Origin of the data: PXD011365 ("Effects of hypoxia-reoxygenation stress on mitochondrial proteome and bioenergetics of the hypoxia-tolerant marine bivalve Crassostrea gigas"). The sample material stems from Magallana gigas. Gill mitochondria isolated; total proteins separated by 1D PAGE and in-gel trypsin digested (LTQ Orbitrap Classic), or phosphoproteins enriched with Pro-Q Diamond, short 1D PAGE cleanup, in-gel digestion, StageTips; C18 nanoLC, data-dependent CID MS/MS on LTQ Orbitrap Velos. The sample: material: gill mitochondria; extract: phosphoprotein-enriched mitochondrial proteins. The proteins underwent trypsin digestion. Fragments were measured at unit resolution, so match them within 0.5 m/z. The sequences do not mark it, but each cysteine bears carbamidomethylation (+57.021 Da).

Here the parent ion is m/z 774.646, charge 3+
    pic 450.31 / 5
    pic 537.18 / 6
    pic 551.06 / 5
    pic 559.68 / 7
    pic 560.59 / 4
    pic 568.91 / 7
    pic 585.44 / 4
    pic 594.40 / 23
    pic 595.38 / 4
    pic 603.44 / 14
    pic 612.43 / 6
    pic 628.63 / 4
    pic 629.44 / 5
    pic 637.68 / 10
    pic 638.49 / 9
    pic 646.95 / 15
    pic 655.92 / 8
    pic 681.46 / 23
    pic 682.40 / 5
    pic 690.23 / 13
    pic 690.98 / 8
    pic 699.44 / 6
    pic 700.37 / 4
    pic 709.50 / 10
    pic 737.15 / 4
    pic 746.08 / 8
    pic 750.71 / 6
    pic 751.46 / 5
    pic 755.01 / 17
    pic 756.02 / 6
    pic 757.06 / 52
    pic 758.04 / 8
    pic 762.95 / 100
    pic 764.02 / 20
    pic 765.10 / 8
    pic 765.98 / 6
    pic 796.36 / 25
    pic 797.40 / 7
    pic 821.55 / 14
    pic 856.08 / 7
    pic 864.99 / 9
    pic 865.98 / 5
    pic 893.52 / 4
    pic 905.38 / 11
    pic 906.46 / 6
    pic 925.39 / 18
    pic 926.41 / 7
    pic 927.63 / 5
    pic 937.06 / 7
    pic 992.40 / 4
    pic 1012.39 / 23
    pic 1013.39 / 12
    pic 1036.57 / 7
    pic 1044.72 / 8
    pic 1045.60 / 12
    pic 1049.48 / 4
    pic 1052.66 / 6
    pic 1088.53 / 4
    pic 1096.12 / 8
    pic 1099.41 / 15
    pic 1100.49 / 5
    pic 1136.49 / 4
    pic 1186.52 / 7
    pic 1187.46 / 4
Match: MSADRESQSGSSSSEDSGSSESK - confident, 99%
Modified residues: none
Formula: C85H140N28O46S
Calculated mass: 2320.9197 Da
Share of listed intensity explained: 50%
Bonds covered: 15 of 22
Residues the ladder does not order: S2-E6, S7-Q8, S20-S22
Ions assigned:
- y4, 450.31
- y5, 537.18
- b11^2, 568.91
- b12-18^2, 603.44
- b12^2, 612.43
- y13^2, 637.68
- b13-18^2, 646.95
- b13^2, 655.92
- y7, 681.46
- y7 13C, 682.40
- b6, 690.23
- b14^2, 699.44
- y15^2, 709.50
- b15-18^2, 755.01
- y8, 796.36
- y8 13C, 797.40
- b16^2, 821.55
- b17^2, 864.99
- b18^2, 893.52
- b8, 905.38
- b8 13C, 906.46
- y9, 925.39
- y9 13C, 926.41
- b19^2, 937.06
- b9, 992.40
- y10, 1012.39
- y10 13C, 1013.39
- b10, 1049.48
- b22^2, 1088.53
- y22^2, 1096.12
- y11, 1099.41
- y11 13C, 1100.49
- b11, 1136.49
- y12, 1186.52
- y12 13C, 1187.46